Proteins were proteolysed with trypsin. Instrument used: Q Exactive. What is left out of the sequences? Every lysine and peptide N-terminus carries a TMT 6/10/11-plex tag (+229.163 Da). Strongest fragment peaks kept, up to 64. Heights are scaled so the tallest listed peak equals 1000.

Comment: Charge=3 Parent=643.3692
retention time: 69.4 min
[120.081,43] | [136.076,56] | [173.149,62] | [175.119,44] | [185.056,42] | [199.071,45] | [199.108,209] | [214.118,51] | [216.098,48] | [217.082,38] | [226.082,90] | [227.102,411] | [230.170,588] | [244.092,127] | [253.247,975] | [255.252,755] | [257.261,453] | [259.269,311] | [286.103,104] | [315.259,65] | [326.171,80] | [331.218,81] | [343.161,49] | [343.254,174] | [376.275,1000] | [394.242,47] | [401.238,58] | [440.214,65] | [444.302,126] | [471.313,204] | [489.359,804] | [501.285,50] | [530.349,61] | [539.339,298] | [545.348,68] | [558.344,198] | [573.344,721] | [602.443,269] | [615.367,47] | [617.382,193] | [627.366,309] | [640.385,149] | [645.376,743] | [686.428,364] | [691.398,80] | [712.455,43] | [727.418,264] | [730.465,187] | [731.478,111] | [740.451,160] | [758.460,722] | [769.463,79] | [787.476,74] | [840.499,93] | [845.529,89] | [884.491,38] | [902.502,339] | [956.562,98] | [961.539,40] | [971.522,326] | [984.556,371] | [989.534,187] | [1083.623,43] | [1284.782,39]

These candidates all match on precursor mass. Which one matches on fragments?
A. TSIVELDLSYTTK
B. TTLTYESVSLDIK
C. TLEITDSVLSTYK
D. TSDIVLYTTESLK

C fits best. b and y ions matched to peaks: 2 for A, 4 for B, 12 for C and 3 for D.

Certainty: 99%
Explained peaks: y1 at 376.275, y2 at 539.339, y3 at 640.385, y4 at 727.418, y5 at 840.499, b1 at 331.218, b2 at 444.302, b3 at 573.344, b4 at 686.428, b5 at 787.476, b6 at 902.502, b7 at 989.534, b5-H2O at 769.463, b6-H2O at 884.491, b7-H2O at 971.522, a3 at 545.348, a7 at 961.539, internal-VLST at 401.238, Y immonium at 136.076, whole tag at 230.170
Apparently also in the isolation window: LQSSLPEVNEIIK (3+), giving b2 at 471.313, y2 at 489.359, b3 at 558.344, y3 at 602.443, b4 at 645.376, b5 at 758.460, y5 at 845.529, b7 at 984.556, b8 at 1083.623